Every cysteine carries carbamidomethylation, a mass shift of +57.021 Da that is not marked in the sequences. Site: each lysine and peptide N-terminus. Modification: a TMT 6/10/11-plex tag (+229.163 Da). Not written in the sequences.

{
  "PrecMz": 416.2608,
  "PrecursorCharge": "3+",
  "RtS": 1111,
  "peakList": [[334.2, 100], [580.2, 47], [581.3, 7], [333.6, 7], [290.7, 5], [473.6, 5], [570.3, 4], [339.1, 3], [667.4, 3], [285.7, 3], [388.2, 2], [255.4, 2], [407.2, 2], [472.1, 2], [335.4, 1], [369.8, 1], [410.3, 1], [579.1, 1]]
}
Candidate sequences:
- AHAAPPPK 0.99
Modified residues: only the fixed ones | Formula: C52[13C]8H97N13[15N]2O13 | Theoretical neutral mass: 1245.7599 Da | Intensity explained: 88% | Bonds covered: 2 of 7 | From protein: Dapper homolog 3 (Dact3, Q0PHV7) | Taxon: Mus musculus | Precursor neutral mass: 1245.761 Da
Identified fragments:
285.7 y3²⁺
290.7 b4²⁺
334.2 y4²⁺
339.1 b5²⁺
570.3 y3
580.2 b4
581.3 b4 M+1
667.4 y4

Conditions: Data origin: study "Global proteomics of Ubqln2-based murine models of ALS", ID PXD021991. Species in the dataset: Homo sapiens and Mus musculus. Recorded for this sample: material: hippocampus; tmt channels: Ubqln2 knockout and wild type littermates mixed; method: TMT10-plex SPS-MS3, Orbitrap Fusion; fraction: 6. Digestion enzyme: trypsin. Peptide fragmentation: CID. Fragment masses are of low resolution, good to about 0.5 m/z.